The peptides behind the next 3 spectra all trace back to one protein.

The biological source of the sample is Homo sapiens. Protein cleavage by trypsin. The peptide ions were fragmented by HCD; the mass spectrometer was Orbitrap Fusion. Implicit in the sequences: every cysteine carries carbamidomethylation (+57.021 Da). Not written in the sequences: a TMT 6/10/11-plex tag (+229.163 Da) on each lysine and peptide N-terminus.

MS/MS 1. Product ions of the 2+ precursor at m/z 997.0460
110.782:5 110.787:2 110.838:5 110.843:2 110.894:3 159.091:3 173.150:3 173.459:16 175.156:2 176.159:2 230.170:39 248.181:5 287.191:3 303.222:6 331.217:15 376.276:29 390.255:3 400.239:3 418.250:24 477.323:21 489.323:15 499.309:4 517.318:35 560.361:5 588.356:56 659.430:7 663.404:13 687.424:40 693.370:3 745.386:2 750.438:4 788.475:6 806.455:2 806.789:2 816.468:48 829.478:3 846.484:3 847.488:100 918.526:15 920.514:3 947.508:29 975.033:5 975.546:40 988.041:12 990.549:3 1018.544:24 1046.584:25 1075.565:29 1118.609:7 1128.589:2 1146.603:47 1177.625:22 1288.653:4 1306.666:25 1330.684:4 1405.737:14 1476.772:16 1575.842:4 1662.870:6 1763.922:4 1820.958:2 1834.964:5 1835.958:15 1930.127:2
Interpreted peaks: imm W = 159.091, whole tag = 230.170, a1 = 303.222, b1 = 331.217, y1 = 376.276, a2 = 390.255, b2-H2O = 400.239, b2 = 418.250, y2 = 477.323, a3 = 489.323, b3-H2O = 499.309, b3 = 517.318, a4 = 560.361, b4 = 588.356, a5 = 659.430, y3 = 663.404, b5 = 687.424, y4 = 750.438, a6 = 788.475, b6 = 816.468, y5-H2O = 829.478, y5 = 847.488, y6 = 918.526, b7 = 947.508, y7 = 975.546, precursor-H2O^2 = 988.041, a8 = 990.549, b8 = 1018.544, y8 = 1046.584, b9 = 1075.565, a10 = 1118.609, b10-H2O = 1128.589, b10 = 1146.603, y9 = 1177.625, y10-H2O = 1288.653, y10 = 1306.666, b12 = 1330.684, y11 = 1405.737, y12 = 1476.772, y13 = 1575.842, y14 = 1662.870
Possible peptides: {"TSVAVEMAGAPSWTK": "very strong, 99%"}

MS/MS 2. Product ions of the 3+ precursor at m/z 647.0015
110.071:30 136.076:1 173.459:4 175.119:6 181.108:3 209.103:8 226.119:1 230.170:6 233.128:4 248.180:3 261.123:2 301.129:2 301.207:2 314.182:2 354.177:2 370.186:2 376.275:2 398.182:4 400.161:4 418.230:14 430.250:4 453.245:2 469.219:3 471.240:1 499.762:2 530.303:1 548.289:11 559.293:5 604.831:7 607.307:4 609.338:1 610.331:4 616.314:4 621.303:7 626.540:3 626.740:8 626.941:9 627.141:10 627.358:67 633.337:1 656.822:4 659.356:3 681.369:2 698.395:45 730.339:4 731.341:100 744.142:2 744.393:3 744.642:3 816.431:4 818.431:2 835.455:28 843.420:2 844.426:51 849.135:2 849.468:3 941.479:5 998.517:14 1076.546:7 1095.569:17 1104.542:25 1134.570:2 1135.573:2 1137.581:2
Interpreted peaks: imm H = 110.071, imm Y = 136.076, y1 = 175.119, internal HA-CO = 181.108, internal HA = 209.103, internal PQ = 226.119, whole tag = 230.170, internal PY-CO = 233.128, internal PY = 261.123, internal YH = 301.129, b1 = 301.207, y5^2 = 314.182, internal PQQ = 354.177, internal PYH = 398.182, y7^2 = 418.230, b2 = 430.250, internal PQQV = 453.245, internal PYHA = 469.219, y8^2 = 499.762, y4 = 530.303, y9^2 = 548.289, b3 = 559.293, y10^2 = 604.831, y5-NH3 = 610.331, b4 = 616.314, b9^2 = 621.303, y5 = 627.358, b10^2 = 656.822, y6-NH3 = 681.369, y6 = 698.395, b5 = 731.341, a6 = 816.431, y7-NH3 = 818.431, y7 = 835.455, b6 = 844.426, b7 = 941.479, y8 = 998.517, a8 = 1076.546, y9 = 1095.569, b8 = 1104.542
Possible peptides: {"AEEGDIPYHAPQQVR": "very strong, 99%"}

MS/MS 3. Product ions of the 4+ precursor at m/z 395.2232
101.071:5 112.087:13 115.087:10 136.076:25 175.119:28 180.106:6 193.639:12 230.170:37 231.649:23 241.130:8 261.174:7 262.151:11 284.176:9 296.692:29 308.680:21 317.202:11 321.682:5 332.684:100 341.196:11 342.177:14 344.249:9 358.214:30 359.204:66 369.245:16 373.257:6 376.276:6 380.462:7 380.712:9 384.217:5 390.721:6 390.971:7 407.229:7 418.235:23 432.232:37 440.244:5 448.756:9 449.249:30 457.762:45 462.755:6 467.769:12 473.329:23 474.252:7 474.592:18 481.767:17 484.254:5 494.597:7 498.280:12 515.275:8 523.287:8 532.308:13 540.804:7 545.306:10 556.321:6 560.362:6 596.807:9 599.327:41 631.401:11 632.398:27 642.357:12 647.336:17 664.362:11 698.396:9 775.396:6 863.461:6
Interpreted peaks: imm Q = 101.071, imm R-NH3 = 112.087, imm Y = 136.076, y1 = 175.119, y3^2 = 180.106, b1^2 = 193.639, whole tag = 230.170, y2 = 262.151, y5^2 = 308.680, b3^2 = 332.684, y3-H2O = 341.196, y3-NH3 = 342.177, y6^2 = 358.214, y3 = 359.204, precursor-H2O^4 = 390.721, precursor-H2O^4 M+1 = 390.971, b8^3 = 407.229, b5^2 = 432.232, y8-H2O^2 = 448.756, y8-NH3^2 = 449.249, y8^2 = 457.762, b6^2 = 481.767, y4-NH3 = 498.280, y9^2 = 515.275, b7-H2O^2 = 523.287, b2-NH3 = 532.308, y10^2 = 596.807, y5-NH3 = 599.327, b3-NH3 = 647.336, b3 = 664.362, y6-NH3 = 698.396, b4-NH3 = 775.396, b5 = 863.461
Possible peptides: {"RYDQAVTRPSR": "very strong, 99%"}

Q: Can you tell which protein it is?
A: IQ domain-containing protein N (IQCN, Q9H0B3).

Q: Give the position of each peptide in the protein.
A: AEEGDIPYHAPQQVR (158-172), RYDQAVTRPSR (301-311), TSVAVEMAGAPSWTK (622-636).

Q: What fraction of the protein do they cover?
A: 41 of the 1180 residues, or 3%.